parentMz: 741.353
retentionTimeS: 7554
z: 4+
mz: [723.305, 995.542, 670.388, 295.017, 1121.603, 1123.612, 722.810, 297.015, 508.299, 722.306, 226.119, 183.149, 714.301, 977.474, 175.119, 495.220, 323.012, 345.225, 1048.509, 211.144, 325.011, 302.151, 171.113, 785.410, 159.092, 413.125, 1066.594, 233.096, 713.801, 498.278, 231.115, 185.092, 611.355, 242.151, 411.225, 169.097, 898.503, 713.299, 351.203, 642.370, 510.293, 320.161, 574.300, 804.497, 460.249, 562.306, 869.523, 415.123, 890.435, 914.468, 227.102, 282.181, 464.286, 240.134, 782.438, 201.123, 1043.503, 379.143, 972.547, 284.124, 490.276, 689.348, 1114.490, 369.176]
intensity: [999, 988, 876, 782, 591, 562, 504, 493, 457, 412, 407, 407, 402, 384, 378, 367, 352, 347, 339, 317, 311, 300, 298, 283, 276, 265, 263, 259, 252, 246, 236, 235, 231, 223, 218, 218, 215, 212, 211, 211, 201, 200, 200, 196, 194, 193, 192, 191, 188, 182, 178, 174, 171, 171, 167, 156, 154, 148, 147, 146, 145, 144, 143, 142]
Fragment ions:
- y1 +R, 175.119
- y4 +PHV, 508.299
- y7 +YNL, 898.503
- y8 +P, 995.542
- y8++, 498.278
- y9 +A, 1066.594
- b2 +LQ, 242.151
- b6, 574.300
Potential peptides:
  LQGGAFPGGPADFTAMC(+57.02)AFAPYNLPHVR - 90%
Share of listed intensity explained: 15% | Bond coverage: 7 of 27 | Organism: Ruegeria pomeroyi

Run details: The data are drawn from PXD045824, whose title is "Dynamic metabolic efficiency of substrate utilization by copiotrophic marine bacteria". The study's record names Alteromonas macleodii and Ruegeria pomeroyi DSS-3. Sample conditions: strain: DSS-3; material: cells; medium: acetate. Peptides were produced with trypsin as the protease. Instrument of acquisition: Orbitrap Fusion.